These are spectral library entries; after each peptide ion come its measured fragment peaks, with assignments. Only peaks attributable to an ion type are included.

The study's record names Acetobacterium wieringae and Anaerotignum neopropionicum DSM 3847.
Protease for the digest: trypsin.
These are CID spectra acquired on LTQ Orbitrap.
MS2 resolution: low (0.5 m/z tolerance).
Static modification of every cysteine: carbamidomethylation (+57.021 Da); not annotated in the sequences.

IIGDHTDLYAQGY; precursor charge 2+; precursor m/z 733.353
349.18 8 y3-H2O
367.27 11 y3
420.23 6 y4-H2O
438.16 14 y4
536.32 7 b5
550.19 11 b10(2+)
601.26 16 y5
605.44 12 b11-H2O(2+)
614.26 53 b11(2+)
642.78 36 b12(2+)
714.18 5 y6
724.41 24 p-H2O(2+)
752.41 8 b7
865.35 43 b8
1010.38 5 b9-H2O
1028.50 100 b9
1099.43 67 b10
1227.57 24 b11
1239.45 11 y11
Estimated confidence: very high

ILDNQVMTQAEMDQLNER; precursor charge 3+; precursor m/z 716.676
304.27 17 y2
418.38 71 y3
531.45 48 y4
557.75 20 b10(2+)
584.15 22 b5
608.53 14 y10-H2O(2+)
617.31 16 y10(2+)
622.25 30 b11(2+)
659.56 34 y5
667.86 38 y11(2+)
683.48 71 b6
687.80 14 b12(2+)
774.36 77 y6
809.29 15 b14(2+)
814.34 37 b7
865.89 100 b15(2+)
905.48 42 y7
922.96 15 b16(2+)
987.53 34 b17(2+)
1034.58 27 y8
1105.57 16 y9
1243.43 38 b11
Estimated confidence: very high

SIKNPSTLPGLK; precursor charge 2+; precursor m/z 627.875
329.39 4 b3
414.38 23 y4
425.30 6 b4-H2O
443.26 44 b4
527.99 47 y10(2+)
618.84 8 p-H2O(2+)
715.50 5 y7
794.58 3 y8-H2O
812.41 100 y8
813.54 13 y8 iso1
823.49 4 b8-H2O
841.32 11 b8
926.47 58 y9
927.54 11 y9 iso1
1054.66 11 y10
1108.53 5 b11
Estimated confidence: very high

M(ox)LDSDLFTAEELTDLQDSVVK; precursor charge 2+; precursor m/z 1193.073
547.24 12 y5
675.45 40 y6
691.13 12 b6
788.46 22 y7
838.29 19 b7
903.40 100 y8
939.31 14 b8
992.34 36 b9-H2O
1004.51 69 y9
1010.33 21 b9
1117.43 62 y10
1139.31 12 b10
1246.69 39 y11
1247.67 15 y11 iso1
1268.41 38 b11
1363.39 23 b12-H2O
1375.39 80 y12
1381.62 29 b12
1446.58 63 y13
1447.68 25 y13 iso1
1547.66 86 y14
1548.76 31 y14 iso1
1694.86 36 y15
1695.84 27 y15 iso1
1807.89 18 y16
1820.74 12 b16-H2O
1838.76 18 b16
Estimated confidence: very high

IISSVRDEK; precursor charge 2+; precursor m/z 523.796
227.03 9 b2
258.19 20 y2-H2O
276.13 13 y2
410.71 18 y7(2+)
467.29 12 y8(2+)
771.57 100 b7
772.44 5 b7 iso1
820.52 77 y7
821.43 11 y7 iso1
900.47 10 b8
Estimated confidence: very high